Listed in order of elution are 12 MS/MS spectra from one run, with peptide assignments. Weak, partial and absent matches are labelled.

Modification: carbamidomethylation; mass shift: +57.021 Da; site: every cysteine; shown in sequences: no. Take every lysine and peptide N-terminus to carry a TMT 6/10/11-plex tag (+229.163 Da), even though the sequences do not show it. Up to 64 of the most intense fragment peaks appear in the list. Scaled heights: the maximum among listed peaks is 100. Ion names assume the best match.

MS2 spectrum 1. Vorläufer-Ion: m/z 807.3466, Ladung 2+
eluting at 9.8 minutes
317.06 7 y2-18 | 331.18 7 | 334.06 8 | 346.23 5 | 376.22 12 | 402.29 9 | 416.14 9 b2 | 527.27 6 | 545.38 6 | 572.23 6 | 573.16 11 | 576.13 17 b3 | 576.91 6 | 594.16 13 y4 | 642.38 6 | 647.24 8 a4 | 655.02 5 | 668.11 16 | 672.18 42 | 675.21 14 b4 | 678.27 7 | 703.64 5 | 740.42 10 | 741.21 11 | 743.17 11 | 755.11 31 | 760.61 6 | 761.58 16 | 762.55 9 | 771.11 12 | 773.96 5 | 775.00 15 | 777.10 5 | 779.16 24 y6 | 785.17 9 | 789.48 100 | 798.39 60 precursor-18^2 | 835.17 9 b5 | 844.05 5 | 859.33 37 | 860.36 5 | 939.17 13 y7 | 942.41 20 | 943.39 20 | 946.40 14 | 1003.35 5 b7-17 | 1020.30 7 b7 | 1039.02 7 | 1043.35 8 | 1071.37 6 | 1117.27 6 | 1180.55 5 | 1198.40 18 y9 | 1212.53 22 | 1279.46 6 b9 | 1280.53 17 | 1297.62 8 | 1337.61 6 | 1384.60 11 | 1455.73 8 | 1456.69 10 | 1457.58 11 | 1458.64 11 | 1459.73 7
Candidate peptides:
1. GECVCGQCVCR (almost certain)
Modifications: only the fixed ones
Monoisotopic mass: 1612.6781 Da
Cleavages seen: 6 of 10
Precursor neutral mass: 1612.679 Da

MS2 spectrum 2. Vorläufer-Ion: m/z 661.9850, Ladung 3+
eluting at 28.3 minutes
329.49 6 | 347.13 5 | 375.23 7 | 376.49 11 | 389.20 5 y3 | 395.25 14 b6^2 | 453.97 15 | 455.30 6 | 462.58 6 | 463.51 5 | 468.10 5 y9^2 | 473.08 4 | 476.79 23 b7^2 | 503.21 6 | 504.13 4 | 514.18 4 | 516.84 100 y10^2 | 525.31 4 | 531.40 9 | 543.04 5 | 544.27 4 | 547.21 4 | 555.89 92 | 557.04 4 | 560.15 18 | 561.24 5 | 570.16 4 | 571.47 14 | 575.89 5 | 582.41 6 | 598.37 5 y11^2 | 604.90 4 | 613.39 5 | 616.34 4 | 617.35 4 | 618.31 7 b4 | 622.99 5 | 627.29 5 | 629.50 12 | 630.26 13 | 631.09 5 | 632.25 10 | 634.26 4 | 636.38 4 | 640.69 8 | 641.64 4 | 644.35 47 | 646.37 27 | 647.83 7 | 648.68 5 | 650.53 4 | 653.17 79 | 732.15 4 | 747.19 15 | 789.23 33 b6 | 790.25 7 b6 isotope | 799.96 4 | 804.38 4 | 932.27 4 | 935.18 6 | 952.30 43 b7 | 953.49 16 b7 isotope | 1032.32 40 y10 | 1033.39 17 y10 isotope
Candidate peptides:
1. GPAYNGYPGGYPGDVDR (almost certain)
Modifications: only the fixed ones
Monoisotopic mass: 1982.9325 Da
Cleavages seen: 5 of 16
Precursor neutral mass: 1982.933 Da

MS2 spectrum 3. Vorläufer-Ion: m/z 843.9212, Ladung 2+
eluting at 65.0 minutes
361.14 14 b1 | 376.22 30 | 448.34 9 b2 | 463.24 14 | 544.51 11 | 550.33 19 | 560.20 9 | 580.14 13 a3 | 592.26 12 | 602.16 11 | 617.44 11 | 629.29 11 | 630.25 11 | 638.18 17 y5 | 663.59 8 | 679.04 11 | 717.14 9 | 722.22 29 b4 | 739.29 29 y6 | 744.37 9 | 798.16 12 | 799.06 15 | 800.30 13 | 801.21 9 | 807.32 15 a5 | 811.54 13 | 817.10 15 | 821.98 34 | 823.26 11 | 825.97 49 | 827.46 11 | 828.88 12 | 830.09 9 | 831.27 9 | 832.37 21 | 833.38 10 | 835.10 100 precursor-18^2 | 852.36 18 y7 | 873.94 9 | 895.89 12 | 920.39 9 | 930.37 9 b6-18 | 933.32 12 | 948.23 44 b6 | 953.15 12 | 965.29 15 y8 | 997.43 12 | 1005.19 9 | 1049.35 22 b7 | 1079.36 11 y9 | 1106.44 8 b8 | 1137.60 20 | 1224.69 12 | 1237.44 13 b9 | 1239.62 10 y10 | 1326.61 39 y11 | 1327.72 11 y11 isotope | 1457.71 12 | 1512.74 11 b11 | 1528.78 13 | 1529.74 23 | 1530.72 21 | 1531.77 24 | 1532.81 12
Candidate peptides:
1. MSCNLITGMFQR (almost certain)
Modifications: only the fixed ones
Monoisotopic mass: 1685.8254 Da
Cleavages seen: 10 of 11
Precursor neutral mass: 1685.828 Da

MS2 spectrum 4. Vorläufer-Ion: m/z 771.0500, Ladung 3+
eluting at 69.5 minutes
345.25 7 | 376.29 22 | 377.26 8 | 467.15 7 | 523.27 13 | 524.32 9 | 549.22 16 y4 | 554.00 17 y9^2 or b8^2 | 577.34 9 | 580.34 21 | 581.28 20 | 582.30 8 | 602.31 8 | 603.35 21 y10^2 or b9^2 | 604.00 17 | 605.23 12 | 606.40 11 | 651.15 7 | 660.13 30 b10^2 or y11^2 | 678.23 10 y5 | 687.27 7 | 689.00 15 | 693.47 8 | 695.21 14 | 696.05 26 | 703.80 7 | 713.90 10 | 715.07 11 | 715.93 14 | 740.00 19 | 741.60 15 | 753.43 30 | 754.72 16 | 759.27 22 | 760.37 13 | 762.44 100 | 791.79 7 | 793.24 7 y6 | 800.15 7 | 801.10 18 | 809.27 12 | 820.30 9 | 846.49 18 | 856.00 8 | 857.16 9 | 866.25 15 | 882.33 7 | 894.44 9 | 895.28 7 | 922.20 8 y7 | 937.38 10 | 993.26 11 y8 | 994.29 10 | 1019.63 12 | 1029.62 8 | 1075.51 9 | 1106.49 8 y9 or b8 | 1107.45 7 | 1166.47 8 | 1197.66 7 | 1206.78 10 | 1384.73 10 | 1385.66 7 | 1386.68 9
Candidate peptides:
1. VALSDYDLVLAEDEEMNR (highly likely)
Modifications: only the fixed ones
Monoisotopic mass: 2310.1252 Da
Cleavages seen: 5 of 17
Precursor neutral mass: 2310.128 Da

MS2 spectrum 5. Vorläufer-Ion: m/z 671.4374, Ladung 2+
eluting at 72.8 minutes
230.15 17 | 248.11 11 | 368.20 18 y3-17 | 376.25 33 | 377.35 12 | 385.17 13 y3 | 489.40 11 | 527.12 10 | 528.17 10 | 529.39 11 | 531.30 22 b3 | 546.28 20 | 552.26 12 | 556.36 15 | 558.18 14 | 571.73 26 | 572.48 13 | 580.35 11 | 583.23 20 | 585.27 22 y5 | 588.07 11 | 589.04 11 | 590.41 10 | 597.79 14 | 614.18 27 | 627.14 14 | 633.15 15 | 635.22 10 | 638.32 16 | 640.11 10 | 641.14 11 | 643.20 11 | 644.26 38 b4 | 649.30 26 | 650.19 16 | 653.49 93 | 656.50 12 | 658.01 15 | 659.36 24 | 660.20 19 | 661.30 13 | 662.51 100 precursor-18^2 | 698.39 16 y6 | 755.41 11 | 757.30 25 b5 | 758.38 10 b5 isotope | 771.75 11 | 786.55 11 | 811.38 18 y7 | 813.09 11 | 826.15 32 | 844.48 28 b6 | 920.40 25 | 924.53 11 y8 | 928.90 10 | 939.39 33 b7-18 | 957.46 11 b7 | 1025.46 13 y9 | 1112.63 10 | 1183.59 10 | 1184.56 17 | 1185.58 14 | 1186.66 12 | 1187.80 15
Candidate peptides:
1. STLLISIPLR (almost certain)
Modifications: only the fixed ones
Monoisotopic mass: 1340.8594 Da
Cleavages seen: 7 of 9
Precursor neutral mass: 1340.860 Da

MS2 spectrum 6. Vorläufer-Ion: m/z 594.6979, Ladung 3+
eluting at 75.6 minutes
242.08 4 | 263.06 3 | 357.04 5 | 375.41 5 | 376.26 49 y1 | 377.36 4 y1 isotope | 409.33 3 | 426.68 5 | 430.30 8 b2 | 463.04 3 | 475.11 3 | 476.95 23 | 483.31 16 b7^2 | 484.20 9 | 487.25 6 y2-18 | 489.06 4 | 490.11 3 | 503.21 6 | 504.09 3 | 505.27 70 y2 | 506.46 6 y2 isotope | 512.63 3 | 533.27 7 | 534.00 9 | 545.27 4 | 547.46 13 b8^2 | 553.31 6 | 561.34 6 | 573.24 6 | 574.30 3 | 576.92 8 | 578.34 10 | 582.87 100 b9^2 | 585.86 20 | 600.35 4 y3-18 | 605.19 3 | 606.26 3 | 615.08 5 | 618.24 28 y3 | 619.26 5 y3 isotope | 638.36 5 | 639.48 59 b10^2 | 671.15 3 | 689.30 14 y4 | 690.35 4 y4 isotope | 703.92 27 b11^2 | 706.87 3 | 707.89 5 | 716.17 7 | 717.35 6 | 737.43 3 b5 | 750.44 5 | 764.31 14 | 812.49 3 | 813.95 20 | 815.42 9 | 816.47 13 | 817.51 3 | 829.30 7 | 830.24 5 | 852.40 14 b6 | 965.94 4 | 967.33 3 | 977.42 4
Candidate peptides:
1. SLPPLDLQALEK (almost certain)
Modifications: only the fixed ones
Monoisotopic mass: 1781.0704 Da
Cleavages seen: 8 of 11
Precursor neutral mass: 1781.072 Da

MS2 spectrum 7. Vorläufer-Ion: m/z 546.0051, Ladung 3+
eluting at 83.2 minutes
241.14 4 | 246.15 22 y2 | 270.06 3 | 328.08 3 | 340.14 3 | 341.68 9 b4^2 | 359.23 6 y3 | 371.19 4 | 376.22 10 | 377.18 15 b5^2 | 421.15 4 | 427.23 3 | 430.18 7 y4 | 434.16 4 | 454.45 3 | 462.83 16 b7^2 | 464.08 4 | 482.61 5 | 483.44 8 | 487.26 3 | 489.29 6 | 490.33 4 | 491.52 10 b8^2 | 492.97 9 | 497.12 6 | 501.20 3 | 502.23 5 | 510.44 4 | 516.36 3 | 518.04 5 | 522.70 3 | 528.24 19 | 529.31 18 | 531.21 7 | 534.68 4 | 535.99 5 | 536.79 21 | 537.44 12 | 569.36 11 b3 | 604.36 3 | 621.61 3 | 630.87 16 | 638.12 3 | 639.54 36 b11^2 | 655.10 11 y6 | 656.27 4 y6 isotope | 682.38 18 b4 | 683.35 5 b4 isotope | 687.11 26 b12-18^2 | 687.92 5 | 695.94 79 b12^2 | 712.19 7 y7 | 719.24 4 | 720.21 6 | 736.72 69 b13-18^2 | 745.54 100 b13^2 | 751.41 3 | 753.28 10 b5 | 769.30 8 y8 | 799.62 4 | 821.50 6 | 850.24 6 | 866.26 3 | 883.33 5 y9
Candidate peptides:
1. LIILANGGPQALVQ (highly likely)
Modifications: only the fixed ones
Monoisotopic mass: 1634.9922 Da
Cleavages seen: 10 of 13
Precursor neutral mass: 1634.993 Da

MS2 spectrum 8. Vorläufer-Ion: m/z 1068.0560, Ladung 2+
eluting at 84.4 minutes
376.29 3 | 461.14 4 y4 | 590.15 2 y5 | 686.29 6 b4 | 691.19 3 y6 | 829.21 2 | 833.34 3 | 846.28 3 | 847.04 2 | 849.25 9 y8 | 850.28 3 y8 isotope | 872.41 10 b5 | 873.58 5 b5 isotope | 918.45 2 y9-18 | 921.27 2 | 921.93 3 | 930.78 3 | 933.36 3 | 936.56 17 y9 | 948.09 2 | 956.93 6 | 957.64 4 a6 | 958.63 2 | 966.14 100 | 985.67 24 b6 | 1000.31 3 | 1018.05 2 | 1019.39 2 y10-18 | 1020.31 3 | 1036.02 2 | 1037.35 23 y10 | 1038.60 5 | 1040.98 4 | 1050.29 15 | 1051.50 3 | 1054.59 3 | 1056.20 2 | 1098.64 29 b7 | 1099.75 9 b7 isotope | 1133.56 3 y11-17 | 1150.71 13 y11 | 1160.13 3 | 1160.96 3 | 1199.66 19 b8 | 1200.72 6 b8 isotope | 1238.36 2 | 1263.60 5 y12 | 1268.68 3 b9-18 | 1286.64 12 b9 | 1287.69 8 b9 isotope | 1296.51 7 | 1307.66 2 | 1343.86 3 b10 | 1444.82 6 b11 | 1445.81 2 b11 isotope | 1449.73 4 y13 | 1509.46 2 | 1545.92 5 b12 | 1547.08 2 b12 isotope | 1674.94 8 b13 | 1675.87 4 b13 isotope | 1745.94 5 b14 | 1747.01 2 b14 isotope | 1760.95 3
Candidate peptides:
1. INTQWLLTSGTTEANAW (almost certain)
Modifications: only the fixed ones
Monoisotopic mass: 2134.0898 Da
Cleavages seen: 11 of 16
Precursor neutral mass: 2134.097 Da

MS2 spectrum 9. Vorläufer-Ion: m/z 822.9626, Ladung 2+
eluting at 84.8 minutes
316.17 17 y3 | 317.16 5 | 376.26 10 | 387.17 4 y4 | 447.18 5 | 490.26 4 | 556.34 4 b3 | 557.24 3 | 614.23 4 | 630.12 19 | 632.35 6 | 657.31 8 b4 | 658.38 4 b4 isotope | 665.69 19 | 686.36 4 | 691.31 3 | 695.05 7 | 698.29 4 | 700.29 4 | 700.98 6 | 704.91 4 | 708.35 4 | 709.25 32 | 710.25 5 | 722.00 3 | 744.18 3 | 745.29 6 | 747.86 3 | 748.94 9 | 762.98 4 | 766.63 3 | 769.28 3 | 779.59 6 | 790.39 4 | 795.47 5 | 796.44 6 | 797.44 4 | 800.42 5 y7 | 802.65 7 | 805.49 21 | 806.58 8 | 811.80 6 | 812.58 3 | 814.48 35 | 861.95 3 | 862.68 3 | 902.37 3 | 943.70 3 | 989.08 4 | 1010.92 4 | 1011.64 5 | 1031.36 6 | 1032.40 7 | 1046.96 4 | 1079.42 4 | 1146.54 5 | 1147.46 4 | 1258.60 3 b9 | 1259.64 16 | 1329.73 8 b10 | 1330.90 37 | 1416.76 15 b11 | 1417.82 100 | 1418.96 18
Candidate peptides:
1. LNVTSTWNLASPL (highly likely)
Modifications: only the fixed ones
Monoisotopic mass: 1643.9086 Da
Cleavages seen: 6 of 12
Precursor neutral mass: 1643.911 Da

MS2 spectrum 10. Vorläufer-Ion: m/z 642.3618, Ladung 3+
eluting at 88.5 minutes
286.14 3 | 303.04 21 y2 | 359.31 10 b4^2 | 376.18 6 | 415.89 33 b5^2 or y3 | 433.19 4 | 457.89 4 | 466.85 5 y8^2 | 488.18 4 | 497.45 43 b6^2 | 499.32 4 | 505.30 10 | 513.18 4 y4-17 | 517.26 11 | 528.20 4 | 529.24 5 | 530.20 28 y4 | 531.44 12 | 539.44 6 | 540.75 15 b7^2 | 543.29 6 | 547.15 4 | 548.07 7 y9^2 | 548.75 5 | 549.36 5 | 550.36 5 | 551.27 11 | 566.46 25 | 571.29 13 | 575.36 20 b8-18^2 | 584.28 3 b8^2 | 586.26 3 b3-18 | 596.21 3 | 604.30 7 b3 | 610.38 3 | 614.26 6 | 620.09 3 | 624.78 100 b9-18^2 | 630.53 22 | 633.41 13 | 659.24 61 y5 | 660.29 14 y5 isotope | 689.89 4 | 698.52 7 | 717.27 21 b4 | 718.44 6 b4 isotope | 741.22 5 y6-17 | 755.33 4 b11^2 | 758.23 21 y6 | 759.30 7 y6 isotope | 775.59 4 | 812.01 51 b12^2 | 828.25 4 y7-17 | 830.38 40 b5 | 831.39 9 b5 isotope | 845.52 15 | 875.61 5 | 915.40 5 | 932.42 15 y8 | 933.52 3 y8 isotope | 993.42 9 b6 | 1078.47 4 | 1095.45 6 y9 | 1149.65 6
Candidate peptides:
1. FVQLLYSSVENIQR (almost certain)
Modifications: only the fixed ones
Monoisotopic mass: 1924.0621 Da
Cleavages seen: 10 of 13
Precursor neutral mass: 1924.064 Da

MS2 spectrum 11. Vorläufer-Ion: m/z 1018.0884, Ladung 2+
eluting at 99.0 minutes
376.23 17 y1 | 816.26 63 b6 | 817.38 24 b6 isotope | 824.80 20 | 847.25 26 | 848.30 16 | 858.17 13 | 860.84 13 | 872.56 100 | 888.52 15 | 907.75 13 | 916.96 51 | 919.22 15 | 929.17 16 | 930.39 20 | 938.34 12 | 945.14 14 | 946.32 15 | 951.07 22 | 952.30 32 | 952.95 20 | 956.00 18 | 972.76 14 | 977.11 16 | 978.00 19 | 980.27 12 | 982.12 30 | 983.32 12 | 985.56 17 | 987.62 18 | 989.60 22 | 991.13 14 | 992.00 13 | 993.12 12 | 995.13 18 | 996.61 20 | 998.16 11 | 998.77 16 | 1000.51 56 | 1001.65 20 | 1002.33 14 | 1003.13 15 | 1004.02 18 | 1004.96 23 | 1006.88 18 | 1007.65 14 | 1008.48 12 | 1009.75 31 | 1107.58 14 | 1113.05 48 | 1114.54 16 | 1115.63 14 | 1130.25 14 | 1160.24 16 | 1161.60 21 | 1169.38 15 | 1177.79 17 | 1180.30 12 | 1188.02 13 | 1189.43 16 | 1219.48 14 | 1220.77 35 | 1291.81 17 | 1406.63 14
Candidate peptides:
1. SLSLADLCVWATLK (less likely)
Precursor neutral mass: 2034.162 Da

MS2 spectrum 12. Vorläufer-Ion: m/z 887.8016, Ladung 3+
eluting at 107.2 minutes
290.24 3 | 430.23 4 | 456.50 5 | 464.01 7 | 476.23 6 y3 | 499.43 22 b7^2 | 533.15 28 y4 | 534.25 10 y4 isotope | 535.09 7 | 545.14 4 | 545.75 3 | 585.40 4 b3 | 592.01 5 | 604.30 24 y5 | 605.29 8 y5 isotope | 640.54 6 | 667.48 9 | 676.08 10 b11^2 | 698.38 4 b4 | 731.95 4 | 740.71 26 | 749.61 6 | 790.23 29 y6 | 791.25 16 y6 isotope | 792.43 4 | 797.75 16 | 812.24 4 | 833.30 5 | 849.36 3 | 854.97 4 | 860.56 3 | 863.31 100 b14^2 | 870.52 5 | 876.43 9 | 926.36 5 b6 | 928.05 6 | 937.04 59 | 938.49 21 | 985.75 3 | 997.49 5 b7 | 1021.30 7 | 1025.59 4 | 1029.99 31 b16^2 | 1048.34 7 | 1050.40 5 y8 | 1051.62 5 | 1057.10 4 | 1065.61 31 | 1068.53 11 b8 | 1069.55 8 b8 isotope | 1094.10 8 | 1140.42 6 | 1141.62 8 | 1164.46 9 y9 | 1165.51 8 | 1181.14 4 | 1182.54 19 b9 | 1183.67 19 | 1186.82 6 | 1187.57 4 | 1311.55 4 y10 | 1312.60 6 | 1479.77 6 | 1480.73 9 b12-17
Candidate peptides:
1. LLELNNAANPAFNLFWAGWDR (almost certain)
Modifications: only the fixed ones
Monoisotopic mass: 2660.3702 Da
Cleavages seen: 14 of 20
Precursor neutral mass: 2660.383 Da

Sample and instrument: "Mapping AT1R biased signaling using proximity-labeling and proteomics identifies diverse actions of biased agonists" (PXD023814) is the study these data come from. In terms of species, the sample is from Homo sapiens. Sample details: material: cells (streptavidin-enriched proximity-labeled proteins); genotype: doxycycline-inducible AT1R-APEX overexpression; extract: biotin-streptavidin enrichment; method: TMT multiplexed labeling, Orbitrap. The enzyme used for digestion was trypsin. Fragmentation = CID. Fragment m/z values are accurate only to about 0.5.